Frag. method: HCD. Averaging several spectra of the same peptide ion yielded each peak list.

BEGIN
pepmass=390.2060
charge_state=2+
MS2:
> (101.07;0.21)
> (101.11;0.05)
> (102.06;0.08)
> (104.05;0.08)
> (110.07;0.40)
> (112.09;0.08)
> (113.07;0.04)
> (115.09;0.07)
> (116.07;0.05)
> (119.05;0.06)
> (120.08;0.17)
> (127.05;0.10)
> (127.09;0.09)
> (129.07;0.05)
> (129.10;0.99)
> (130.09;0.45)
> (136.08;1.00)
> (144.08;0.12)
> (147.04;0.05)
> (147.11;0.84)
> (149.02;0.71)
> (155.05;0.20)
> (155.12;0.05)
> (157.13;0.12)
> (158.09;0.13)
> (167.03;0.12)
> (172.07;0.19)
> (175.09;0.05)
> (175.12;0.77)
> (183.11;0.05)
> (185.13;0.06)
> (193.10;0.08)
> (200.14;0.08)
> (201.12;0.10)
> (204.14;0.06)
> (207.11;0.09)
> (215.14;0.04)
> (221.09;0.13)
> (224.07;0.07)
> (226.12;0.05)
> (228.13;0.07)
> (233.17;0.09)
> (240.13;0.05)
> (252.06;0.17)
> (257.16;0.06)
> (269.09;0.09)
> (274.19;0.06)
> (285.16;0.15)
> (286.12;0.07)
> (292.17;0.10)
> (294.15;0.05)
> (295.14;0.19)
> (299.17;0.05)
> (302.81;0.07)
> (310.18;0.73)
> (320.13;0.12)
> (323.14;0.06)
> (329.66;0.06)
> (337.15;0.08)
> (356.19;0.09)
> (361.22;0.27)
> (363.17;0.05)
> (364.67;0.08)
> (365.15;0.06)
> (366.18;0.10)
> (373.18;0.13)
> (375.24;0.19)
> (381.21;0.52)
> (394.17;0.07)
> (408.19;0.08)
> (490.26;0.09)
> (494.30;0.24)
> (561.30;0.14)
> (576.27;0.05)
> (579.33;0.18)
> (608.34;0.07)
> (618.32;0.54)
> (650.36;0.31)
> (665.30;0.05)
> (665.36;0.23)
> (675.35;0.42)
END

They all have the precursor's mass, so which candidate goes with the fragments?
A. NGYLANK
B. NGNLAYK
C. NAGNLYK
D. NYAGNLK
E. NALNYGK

Option: B; peptide: NGNLAYK. Matched b and y ions stand at 4 for A, 8 for B, 3 for C, 2 for D and 5 for E.

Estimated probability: 0.99
Fragment assignments: y1 at 147.11, y2 at 310.18, y3 at 381.21, y4 at 494.30, y5 at 608.34, y6 at 665.36, b2 at 172.07, b3 at 286.12, y1-H2O at 129.10, y1-NH3 at 130.09, y2-H2O at 292.17, b2-NH3 at 155.05, b3-NH3 at 269.09, a2 at 144.08, int GNL at 285.16, int NLA at 299.17, int GNLA at 356.19, K immonium at 101.11, Y immonium at 136.08